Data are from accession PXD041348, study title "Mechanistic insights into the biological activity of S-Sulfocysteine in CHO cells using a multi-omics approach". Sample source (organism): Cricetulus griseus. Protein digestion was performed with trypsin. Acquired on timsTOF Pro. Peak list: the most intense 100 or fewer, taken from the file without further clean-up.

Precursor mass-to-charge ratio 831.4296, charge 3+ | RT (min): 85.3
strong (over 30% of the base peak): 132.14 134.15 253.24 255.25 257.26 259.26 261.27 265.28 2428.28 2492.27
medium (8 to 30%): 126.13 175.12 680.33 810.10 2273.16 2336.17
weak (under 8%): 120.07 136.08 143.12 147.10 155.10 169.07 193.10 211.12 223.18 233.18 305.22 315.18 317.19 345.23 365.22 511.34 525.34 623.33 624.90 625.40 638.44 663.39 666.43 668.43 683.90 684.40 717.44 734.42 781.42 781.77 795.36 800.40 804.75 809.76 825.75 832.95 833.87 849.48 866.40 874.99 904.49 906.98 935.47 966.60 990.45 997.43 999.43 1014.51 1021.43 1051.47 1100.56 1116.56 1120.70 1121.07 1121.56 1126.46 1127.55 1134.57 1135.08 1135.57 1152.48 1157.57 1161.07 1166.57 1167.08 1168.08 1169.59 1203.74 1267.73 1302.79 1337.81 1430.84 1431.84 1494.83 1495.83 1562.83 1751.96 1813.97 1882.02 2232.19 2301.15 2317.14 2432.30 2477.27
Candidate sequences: {"[+304.2071]-SK[+304.2071]PGAAM[+15.9949]VEMADGYAVDR": 0.90}
Modifications: a TMTpro tag on the N-terminus, a TMTpro tag on K2 and oxidation on M7; Precursor error: -1.1 ppm; Bonds covered: 10 of 17; Measured neutral mass: 2491.267 Da; Residues whose order the peaks leave open: S1-A5, Y14-D17
Explained peaks: 126.13: tag reporter; 132.14: tag reporter; 134.15: tag reporter; 136.08: imm Y; 175.12: y1; 525.34: b5(2+); 680.33: y6; 683.90: b8(2+); 795.36: y7; 810.10: p-CH4SO(3+); 825.75: p-NH3(3+); 849.48: b11(2+); 866.40: y8; 906.98: b12(2+); 935.47: b13(2+); 997.43: y9; 1120.70: b6; 1267.73: b7; 1302.79: b8-CH4SO; 1431.84: b9-CH4SO; 1495.83: b9; 2301.15: b17-NH3; 2492.27: p